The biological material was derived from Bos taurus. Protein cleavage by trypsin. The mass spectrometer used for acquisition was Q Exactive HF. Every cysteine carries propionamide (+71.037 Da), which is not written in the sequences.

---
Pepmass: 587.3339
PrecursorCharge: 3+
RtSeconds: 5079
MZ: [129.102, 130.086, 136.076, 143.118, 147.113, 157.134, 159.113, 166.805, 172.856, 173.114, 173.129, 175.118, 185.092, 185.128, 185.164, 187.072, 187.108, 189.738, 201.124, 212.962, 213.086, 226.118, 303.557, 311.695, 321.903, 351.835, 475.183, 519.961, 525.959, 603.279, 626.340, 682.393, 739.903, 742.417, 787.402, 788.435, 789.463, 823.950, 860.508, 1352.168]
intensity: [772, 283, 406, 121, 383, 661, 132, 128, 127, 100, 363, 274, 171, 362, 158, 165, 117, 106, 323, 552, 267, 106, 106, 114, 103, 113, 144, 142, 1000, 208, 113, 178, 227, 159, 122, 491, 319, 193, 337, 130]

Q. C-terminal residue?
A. K, lysine.

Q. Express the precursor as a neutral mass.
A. 1758.980 Da. Working: subtract the proton mass 1.00728 from the m/z, then multiply by 3.

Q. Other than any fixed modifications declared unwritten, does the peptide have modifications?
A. Negative.

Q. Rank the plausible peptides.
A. LAPDFDKIAESLSLLK - almost certain

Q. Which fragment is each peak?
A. 525.96 (y14³⁺), 129.10 (y1-H2O), 157.13 (a2), 788.44 (y14²⁺), 147.11 (y1), 185.13 (b2), 860.51 (y8), 789.46 (y7), 130.09 (y1-NH3), 739.90 (y13²⁺), 603.28 (int(PDFDK)), 823.95 (y15²⁺), 682.39 (y12²⁺), 475.18 (int(PDFD)), 787.40 (b7)